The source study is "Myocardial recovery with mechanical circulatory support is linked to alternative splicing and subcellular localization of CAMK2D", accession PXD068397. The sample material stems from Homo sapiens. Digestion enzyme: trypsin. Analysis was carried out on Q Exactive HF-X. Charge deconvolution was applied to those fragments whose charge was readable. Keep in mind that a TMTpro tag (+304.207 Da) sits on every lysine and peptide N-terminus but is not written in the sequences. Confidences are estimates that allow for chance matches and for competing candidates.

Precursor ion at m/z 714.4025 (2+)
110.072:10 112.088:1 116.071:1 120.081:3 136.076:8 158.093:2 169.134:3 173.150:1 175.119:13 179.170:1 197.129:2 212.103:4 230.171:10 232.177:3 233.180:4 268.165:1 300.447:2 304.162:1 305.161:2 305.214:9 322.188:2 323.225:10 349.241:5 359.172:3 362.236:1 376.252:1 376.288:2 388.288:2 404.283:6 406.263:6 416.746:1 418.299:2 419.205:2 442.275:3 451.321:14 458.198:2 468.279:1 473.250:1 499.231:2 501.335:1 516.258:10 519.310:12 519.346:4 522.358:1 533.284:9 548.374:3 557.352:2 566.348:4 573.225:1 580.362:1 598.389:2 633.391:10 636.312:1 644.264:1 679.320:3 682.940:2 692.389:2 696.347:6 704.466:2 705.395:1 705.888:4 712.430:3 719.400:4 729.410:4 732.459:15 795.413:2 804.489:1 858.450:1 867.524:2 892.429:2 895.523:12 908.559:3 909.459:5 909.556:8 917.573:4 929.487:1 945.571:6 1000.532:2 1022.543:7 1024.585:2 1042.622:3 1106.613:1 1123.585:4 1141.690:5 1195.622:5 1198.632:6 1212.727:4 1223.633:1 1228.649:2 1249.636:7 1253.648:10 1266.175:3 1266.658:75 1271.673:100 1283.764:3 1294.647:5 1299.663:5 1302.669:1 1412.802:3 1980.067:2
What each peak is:
175.119 → y1
322.188 → y2
533.284 → y4
696.347 → y5
795.413 → y6
909.459 → y7
1022.543 → y8
406.263 → b1
519.346 → b2
633.391 → b3
732.459 → b4
895.523 → b5
1106.613 → b7
158.093 → y1-NH3
305.161 → y2-NH3
419.205 → y3-NH3
516.258 → y4-NH3
679.320 → y5-NH3
892.429 → y7-NH3
501.335 → b2-H2O
704.466 → a4
867.524 → a5
705.395 → prec-H2O++
705.888 → prec-NH3++
359.172 → int. PNF
112.088 → imm. R-NH3
120.081 → imm. F
136.076 → imm. Y
305.214 → whole tag
Proposed peptides:
* TINVYPNFR | 0.99
Molecular formula: C60[13C]7H103N15[15N]2O17
Calculated monoisotopic mass: 1426.7893 Da
Intensity explained: 27%
Bond coverage: 7 of 8
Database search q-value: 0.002
Protein's organism: Homo sapiens
Observed mass: 1426.790 Da